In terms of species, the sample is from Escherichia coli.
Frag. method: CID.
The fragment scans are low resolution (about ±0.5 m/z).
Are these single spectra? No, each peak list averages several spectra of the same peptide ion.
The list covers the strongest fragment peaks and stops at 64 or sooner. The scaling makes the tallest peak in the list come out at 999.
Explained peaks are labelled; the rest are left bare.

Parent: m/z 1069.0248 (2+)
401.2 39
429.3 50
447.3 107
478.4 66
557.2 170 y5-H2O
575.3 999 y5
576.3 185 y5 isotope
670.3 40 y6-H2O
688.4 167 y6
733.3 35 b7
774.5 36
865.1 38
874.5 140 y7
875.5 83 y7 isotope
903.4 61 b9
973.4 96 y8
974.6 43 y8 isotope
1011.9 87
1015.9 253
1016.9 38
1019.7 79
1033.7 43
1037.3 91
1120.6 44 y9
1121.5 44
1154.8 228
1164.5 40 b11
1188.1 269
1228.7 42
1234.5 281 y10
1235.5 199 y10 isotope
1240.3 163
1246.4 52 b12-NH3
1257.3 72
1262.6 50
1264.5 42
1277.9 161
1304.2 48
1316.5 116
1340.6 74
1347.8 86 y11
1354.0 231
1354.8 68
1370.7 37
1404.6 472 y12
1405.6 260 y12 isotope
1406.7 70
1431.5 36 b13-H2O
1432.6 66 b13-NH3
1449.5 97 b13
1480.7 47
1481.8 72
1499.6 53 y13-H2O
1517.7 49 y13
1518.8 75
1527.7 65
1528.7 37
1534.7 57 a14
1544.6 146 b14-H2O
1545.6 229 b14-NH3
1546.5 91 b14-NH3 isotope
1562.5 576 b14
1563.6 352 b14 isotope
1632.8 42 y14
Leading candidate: ADGFNDIGINM[Oxidation]VWLPPAYK
Reliability: 99%
Modified residues: oxidation on M11; Formula: C99H145N23O28S; Calculated mass: 2136.0350 Da; From protein: Cytoplasmic alpha-amylase (amyA, P26612); Location: 28-46; Residues whose order the peaks leave open: A1-N5, P15-K19